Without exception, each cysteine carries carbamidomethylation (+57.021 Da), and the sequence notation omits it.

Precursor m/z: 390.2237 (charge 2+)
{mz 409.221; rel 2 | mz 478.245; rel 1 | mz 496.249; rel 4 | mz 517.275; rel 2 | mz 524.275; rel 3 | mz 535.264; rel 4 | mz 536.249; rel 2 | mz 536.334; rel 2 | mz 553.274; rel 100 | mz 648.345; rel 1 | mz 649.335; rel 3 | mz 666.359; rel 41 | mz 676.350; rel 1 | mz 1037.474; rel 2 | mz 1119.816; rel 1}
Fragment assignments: y3 +SFR (409.221), y4 +S (496.249), y5 +G (553.274), y6 +I (666.359), y4-18 (478.245), y5-18 (535.264), y5-17 (536.249), y6-18 (648.345), y6-17 (649.335)
First choice: IIGSSFR
Confidence: almost certain, 99%
Modified residues: none
Chemical formula: C35H58N10O10
Monoisotopic mass: 778.4337 Da
Precursor error: -1.1 ppm
Intensity explained: 94%
Precursor neutral mass: 778.433 Da
Order not shown by the fragments: S5-R7

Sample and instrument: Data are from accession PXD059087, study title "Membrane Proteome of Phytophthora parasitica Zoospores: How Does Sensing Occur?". Derived from Phytophthora nicotianae. Experimental condition: material: zoospore cell body membrane fraction; time: zoospore stage; medium: V8 liquid medium, then 2% water agar for 7 days, zoospores released in water; extract: membrane-enriched (Mem-PER), SDS-PAGE gel band in-gel tryptic digest. For digestion, trypsin was used. The experiment used timsTOF Pro as its mass spectrometer.